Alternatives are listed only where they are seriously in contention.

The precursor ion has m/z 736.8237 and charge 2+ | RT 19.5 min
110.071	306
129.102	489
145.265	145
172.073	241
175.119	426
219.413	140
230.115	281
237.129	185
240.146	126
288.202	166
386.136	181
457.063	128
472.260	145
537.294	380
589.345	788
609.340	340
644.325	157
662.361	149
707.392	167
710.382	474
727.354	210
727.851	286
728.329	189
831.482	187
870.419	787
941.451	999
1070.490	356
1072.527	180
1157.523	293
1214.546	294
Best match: GNSGSEAC(cam)TSSFLR
Probability correct: 99%
Molecular formula: C58H93N19O24S | Precursor error: -2.2 ppm | Explained intensity: 50% | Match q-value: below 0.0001 | Protein match: Zinc finger protein 106 (ZNF106, Q9H2Y7) | Organism: Homo sapiens | Neutral mass: 1471.633 Da
Peak labels:
  941.451 y8
  870.419 y7
  710.382 y6
  175.119 y1
  1070.490 y9
  609.340 y5
  1214.546 y11
  1157.523 y10
  172.073 b2
  386.136 b5-17
  288.202 y2

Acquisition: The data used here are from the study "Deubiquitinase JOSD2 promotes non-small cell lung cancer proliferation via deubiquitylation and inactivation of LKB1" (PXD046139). Sample source (organism): Homo sapiens. The sample: material: cell lysate affinity pull-down. The peptides result from digestion with trypsin. The mass spectrometer used was Q Exactive Plus, with HCD as the fragmentation method.